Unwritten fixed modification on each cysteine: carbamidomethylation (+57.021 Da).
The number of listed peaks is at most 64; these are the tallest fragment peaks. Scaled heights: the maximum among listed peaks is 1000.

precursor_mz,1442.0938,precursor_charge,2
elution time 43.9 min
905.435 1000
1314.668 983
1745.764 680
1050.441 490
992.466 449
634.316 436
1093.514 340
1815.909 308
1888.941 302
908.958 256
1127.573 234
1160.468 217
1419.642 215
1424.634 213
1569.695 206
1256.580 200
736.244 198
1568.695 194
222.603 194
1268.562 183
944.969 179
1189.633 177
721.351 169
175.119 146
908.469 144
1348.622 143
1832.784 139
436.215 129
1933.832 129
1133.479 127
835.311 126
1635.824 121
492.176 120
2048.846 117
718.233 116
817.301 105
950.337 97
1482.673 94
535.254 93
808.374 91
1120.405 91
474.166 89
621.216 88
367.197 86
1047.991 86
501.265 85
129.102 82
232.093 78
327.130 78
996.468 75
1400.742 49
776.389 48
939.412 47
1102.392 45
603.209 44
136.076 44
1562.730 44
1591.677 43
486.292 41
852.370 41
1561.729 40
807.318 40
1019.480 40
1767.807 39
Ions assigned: 905.435 -> y9 | 1745.764 -> y17 | 992.466 -> y10 | 634.316 -> y6 | 1093.514 -> y11 | 1419.642 -> y13 | 1256.580 -> y12 | 736.244 -> b7 | 721.351 -> y7 | 175.119 -> y1 | 1832.784 -> y18 | 436.215 -> y4 | 1933.832 -> y19 | 835.311 -> b8 | 492.176 -> b5 | 2048.846 -> y20 | 718.233 -> b7-H2O | 817.301 -> b8-H2O | 950.337 -> b9 | 808.374 -> y8 | 1120.405 -> b11-H2O | 474.166 -> b5-H2O | 621.216 -> b6 | 232.093 -> b3 | 327.130 -> internal PGGD | 603.209 -> b6-H2O | 136.076 -> Y immonium | 1591.677 -> y15 | 807.318 -> a8
Hits:
1. SGSMEEDVDTSPGGDYYTSPSSPTSSSR (prob. 0.99)
Monoisotopic mass: 2882.1672 Da
Precursor error: +2.0 ppm
Explained intensity: 50%

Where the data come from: The specimen is from Homo sapiens. Conditions of this sample: material: kidney tissue; method: LC-MS/MS, Q Exactive HF. The protease here was trypsin. Spectra were acquired by HCD fragmentation.